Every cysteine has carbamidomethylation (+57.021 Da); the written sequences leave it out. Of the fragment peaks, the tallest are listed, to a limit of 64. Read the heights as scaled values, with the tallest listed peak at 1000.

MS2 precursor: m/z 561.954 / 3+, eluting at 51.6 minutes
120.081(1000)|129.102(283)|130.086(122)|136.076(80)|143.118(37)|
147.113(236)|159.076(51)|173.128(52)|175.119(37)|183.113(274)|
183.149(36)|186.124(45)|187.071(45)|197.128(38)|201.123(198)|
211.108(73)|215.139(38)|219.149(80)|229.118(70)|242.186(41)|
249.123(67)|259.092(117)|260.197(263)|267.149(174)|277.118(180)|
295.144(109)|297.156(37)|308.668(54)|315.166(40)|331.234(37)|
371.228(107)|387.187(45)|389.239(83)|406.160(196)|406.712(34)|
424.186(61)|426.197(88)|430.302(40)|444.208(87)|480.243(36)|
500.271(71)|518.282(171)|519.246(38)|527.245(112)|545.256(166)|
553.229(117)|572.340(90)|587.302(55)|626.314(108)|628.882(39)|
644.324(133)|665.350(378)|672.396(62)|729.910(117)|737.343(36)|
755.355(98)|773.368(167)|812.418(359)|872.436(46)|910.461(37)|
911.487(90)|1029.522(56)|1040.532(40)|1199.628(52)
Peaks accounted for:
mz,ion
120.081,immonium F
129.102,y1-H2O+
130.086,y1-NH3+
147.113,y1+
159.076,a2+
173.128,int TV-CO
183.113,int TV-H2O
187.071,b2+
201.123,int TV
211.108,int VE-H2O
229.118,int VE
242.186,y2-H2O+
249.123,int FE-CO
259.092,int EE
260.197,y2+
267.149,int FF-CO
277.118,int FE
295.144,int FF
297.156,b3-H2O+
315.166,b3+
371.228,y3-H2O+
387.187,b7++
389.239,y3+
406.160,int FEE
406.712,y6++
424.186,int FFE
426.197,b4-H2O+
444.208,b4+
500.271,y4-H2O+
518.282,y4+
519.246,int FEEI
527.245,b5-H2O+
545.256,b5+
553.229,int FFEE
626.314,b6-H2O+
644.324,b6+
665.350,y5+
755.355,b7-H2O+
773.368,b7+
812.418,y6+
872.436,b8+
911.487,y7+
1040.532,y8+
Best match: DAKETVEVFFEEIK (99%)
PTMs: none
Molecular formula: C77H118N16O26
Intensity explained: 85%
Backbone bonds with an ion: 12 of 13
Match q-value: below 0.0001
Protein match: Integration host factor subunit alpha (ihfA, B6EN06)

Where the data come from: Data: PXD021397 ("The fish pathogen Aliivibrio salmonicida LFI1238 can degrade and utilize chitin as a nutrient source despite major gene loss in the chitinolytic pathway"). The specimen is from Aliivibrio salmonicida LFI1238. Conditions of this sample: strain: LFI1238; medium: minimal medium with 1% beta-chitin as sole carbon source; time: mid-exponential phase. Digestion protease: trypsin. The instrument was Q Exactive, and the fragmentation method was HCD.